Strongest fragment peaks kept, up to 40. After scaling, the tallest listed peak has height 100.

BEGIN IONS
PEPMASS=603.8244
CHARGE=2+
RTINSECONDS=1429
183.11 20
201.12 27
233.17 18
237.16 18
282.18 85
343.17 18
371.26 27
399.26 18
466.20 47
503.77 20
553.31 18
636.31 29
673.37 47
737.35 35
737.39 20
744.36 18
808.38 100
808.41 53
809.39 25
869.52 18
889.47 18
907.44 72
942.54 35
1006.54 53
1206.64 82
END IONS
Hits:
1. VTVVATGIGM[Oxidation]DK | 99%
Modified residues: oxidation on M10 | Formula: C51H91N13O18S | Monoisotopic mass: 1205.6326 Da | Explained intensity: 64% | Bonds covered: 6 of 11 | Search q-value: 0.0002 | Precursor neutral mass: 1205.634 Da | Order not fixed by the main ion series: V1-T2, G7-I8, G9-K12
Peak annotations: {"y8": 808.38, "b3-H2O": 282.18, "parent": 1206.64, "y9": 907.44, "y10": 1006.54, "y4": 466.20, "y7": 737.35, "y6": 636.31, "b2": 201.12, "b2-H2O": 183.11, "y10^2+": 503.77, "b4": 399.26}

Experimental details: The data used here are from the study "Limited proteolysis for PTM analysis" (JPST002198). Cleaved with trypsin. For these measurements the instrument was TripleTOF 5600.